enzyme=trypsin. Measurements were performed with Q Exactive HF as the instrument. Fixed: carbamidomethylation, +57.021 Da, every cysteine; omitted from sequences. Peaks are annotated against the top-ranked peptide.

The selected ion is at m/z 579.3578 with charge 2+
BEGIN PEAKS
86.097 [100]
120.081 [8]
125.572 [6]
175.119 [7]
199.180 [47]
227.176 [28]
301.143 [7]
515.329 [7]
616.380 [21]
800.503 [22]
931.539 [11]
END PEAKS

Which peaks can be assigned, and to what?
175.119 (y1), 515.329 (y5), 616.380 (y6), 800.503 (y8), 931.539 (y9), 227.176 (b2), 199.180 (a2), 86.097 (imm L/I)

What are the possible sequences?
LLMAITGLGIR
ID confidence: 99%

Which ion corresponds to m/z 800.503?
The peak at m/z 800.503 comes from y8, that is, the last 8 residues (AITGLGIR), charge 1+.

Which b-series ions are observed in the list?
b2.

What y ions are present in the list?
y1, y5, y6, y8 and y9.